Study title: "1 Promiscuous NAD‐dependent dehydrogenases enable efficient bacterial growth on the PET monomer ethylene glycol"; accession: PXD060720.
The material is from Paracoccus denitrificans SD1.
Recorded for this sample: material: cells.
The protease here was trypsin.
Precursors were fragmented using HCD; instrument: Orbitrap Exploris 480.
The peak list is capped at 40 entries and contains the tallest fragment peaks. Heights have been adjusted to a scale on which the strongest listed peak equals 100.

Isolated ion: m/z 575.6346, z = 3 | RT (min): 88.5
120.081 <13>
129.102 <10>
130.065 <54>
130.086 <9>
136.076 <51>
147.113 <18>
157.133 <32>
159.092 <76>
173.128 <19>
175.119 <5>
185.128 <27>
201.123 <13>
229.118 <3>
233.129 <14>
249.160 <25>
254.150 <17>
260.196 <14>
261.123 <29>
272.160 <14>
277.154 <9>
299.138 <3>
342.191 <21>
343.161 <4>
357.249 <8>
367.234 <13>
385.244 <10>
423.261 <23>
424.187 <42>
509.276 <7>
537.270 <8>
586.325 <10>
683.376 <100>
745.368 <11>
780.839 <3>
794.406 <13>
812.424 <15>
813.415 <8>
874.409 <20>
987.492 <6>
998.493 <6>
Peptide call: LASIIDNWEPYYIK
Certainty: 99%
Also possible: none
Modified residues: none; Formula: C83H121N17O23; Backbone bonds with an ion: 10 of 13; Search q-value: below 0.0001; From protein: Nucleoside-binding protein (Pden_1766, A1B2W9); Residues: 249-262; Organism: Paracoccus denitrificans; Residues the ladder does not order: L1-A2, I5-N7
Labelled peaks:
* 129.102 = y1-H2O
* 130.086 = y1-NH3
* 136.076 = immonium Y
* 147.113 = y1
* 157.133 = a2
* 159.092 = immonium W
* 173.128 = int(SI-CO)
* 185.128 = b2
* 201.123 = int(SI)
* 229.118 = int(ID)
* 233.129 = int(PY-CO)
* 249.160 = int(YI-CO)
* 254.150 = b3-H2O
* 260.196 = y2
* 261.123 = int(PY)
* 272.160 = b3
* 277.154 = int(YI)
* 342.191 = y5 2+
* 343.161 = int(IDN)
* 357.249 = a4
* 367.234 = b4-H2O
* 385.244 = b4
* 423.261 = y3
* 424.187 = int(PYY)
* 537.270 = int(PYYI)
* 586.325 = y4
* 683.376 = y5
* 794.406 = y6-H2O
* 812.424 = y6
* 998.493 = y7